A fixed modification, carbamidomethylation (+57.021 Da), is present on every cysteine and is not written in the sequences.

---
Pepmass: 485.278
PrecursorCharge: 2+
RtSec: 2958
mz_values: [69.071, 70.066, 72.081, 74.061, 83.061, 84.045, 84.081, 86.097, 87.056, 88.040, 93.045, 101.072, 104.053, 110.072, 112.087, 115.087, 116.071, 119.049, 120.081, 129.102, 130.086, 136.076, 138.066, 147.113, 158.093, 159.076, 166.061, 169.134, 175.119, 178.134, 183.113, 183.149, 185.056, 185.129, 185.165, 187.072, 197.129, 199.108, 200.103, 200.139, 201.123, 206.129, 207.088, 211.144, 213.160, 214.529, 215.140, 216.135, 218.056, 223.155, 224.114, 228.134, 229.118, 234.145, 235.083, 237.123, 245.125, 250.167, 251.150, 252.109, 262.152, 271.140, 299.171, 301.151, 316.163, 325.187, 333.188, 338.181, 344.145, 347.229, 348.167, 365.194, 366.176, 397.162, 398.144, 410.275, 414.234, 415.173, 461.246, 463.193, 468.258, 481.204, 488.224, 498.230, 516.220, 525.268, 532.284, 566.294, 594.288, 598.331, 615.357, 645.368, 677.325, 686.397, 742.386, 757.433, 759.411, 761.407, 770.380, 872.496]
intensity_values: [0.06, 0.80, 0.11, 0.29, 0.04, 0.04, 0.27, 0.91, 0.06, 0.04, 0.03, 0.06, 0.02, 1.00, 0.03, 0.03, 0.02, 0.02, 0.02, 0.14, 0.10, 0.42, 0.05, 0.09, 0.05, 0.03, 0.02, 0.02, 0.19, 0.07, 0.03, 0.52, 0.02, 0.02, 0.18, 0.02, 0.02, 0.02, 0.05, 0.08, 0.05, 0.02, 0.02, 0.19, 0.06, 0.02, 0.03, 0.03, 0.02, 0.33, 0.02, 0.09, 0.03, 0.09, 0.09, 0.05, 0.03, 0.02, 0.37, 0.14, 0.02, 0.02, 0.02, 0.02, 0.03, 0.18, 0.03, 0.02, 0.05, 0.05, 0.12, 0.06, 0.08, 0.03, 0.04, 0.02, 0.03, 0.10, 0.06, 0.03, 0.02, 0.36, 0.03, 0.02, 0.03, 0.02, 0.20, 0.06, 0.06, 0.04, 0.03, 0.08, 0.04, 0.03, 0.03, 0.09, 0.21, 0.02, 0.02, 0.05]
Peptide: PLNIAQASR
Confidence: 99%
Mods: none
Theoretical neutral mass: 968.5403 Da
Share of listed intensity explained: 38%
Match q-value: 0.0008
Precursor neutral mass: 968.541 Da
Order not shown by the fragments: none
Peaks accounted for: [(86.097, "imm L/I"), (70.066, "imm P"), (183.149, "a2"), (759.411, "y7"), (532.284, "y5"), (211.144, "b2"), (175.119, "y1"), (325.187, "b3"), (645.368, "y6"), (461.246, "y4"), (87.056, "imm N"), (101.072, "imm Q"), (872.496, "y8"), (158.093, "y1-17"), (84.045, "imm Q-17"), (742.386, "y7-17"), (316.163, "y3-17"), (333.188, "y3"), (112.087, "imm R-17"), (245.125, "y2-17"), (299.171, "int(NIA)"), (271.140, "int(AQA)"), (262.152, "y2")]

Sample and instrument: The biological source of the sample is Staphylococcus aureus. Sample conditions: strain: SA191REV (sequence type 239); material: cells; medium: LB. Proteins were digested with trypsin. MS instrument: Q Exactive HF.